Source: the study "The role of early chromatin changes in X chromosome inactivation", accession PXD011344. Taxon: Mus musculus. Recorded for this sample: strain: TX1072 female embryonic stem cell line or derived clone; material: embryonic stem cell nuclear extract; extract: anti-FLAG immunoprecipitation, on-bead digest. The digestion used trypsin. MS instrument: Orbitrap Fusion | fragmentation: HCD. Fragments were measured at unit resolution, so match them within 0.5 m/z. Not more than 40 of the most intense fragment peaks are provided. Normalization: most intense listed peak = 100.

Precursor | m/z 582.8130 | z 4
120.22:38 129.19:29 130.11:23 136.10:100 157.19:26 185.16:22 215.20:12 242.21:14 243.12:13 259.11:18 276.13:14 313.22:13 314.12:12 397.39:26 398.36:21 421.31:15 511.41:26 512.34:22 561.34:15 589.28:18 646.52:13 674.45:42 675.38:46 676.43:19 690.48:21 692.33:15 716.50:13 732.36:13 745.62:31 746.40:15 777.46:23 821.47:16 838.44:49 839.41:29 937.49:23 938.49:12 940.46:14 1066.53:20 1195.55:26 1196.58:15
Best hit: LKGVIYFQAIEEVYYDHLK, probability 0.99
Modifications: none
Elemental formula: C112H166N24O30
Theoretical neutral mass: 2327.2202 Da
Cleavages seen: 11 of 18
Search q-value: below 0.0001
Protein's organism: Mus musculus
Measured neutral mass: 2327.223 Da
What each peak is: {"120.22": "Imm-F", "129.19": "y1-H2O", "136.10": "Imm-Y", "242.21": "b2", "397.39": "y3", "511.41": "b5", "512.34": "y4", "589.28": "y9-H2O^2", "674.45": "b6", "675.38": "y5", "676.43": "y5 iso1", "690.48": "y11^2 or b17^3", "745.62": "y12-H2O^2 or b13^2", "821.47": "b7", "838.44": "y6", "839.41": "y6 iso1", "937.49": "y7", "938.49": "y7 iso1", "1066.53": "y8", "1195.55": "y9", "1196.58": "y9 iso1"}